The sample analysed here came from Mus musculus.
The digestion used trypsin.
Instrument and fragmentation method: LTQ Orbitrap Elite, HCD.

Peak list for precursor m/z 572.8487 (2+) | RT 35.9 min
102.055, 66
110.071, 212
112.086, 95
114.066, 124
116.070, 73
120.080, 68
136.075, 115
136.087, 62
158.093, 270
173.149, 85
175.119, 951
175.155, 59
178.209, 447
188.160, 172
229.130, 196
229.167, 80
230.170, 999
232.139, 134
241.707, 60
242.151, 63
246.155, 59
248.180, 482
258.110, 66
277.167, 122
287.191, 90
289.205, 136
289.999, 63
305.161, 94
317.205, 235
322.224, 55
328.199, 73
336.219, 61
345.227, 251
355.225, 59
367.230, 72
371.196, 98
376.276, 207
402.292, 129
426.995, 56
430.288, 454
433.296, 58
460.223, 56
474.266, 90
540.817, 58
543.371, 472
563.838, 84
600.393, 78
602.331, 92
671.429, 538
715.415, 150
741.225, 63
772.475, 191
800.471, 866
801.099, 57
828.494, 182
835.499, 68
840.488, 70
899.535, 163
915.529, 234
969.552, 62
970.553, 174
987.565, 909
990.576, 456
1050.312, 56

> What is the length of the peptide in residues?
Peptide length = 8 residues.

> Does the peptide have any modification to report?
Yep: a TMT 6/10/11-plex tag on the N-terminus.

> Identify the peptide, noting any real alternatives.
(tmt)-SIIQEVAR
Confidence: very high, 99%

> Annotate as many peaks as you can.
[(102.055, "imm(E)"), (112.086, "imm(R-NH3)"), (158.093, "y1-NH3+"), (175.119, "y1+"), (229.130, "y2-NH3+"), (230.170, "whole tag"), (242.151, "int(IQ)"), (246.155, "y2+"), (258.110, "int(QE)"), (289.205, "a1+"), (317.205, "b1+"), (328.199, "y3-NH3+"), (345.227, "y3+"), (371.196, "int(IQE)"), (402.292, "a2+"), (430.288, "b2+"), (474.266, "y4+"), (543.371, "b3+"), (563.838, "p-H2O++"), (602.331, "y5+"), (671.429, "b4+"), (715.415, "y6+"), (772.475, "a5+"), (800.471, "b5+"), (828.494, "y7+"), (899.535, "b6+")]

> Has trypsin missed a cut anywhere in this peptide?
No site was missed.